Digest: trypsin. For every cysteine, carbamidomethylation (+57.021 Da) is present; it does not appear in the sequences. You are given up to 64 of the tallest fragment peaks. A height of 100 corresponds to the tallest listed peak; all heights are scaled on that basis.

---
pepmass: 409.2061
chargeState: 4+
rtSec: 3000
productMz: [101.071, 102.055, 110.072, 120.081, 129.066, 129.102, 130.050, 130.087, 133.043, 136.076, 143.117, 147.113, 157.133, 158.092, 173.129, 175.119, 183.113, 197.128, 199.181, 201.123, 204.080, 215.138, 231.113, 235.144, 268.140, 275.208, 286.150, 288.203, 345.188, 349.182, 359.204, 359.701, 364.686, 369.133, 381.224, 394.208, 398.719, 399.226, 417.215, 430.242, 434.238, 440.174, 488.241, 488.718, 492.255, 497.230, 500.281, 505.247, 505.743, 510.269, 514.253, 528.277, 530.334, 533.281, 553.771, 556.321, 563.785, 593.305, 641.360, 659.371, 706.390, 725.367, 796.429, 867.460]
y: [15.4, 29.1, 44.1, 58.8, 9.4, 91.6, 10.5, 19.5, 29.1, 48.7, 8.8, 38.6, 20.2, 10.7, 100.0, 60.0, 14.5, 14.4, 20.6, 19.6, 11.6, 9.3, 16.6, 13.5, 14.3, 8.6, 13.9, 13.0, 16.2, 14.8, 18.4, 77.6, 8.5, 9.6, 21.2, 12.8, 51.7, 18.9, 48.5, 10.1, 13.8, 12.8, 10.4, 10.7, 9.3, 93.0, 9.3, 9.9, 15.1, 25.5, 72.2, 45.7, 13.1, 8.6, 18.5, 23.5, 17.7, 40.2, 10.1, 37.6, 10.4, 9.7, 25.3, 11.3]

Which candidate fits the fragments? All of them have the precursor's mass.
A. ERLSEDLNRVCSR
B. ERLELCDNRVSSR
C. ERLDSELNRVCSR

Result: B, ERLELCDNRVSSR.

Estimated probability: 99%
Fragment ions:
mz,ion
102.055,a1
133.043,imm. C(cam)
158.092,y1-NH3
175.119,y1
268.140,b2-H2O
286.150,b2
349.182,y3
359.701,y6^2+
381.224,b3-H2O
417.215,y7^2+
430.242,y4-H2O
488.718,y8-NH3^2+
497.230,y8^2+
500.281,a4
510.269,b4-H2O
528.277,b4
553.771,y9^2+
641.360,b5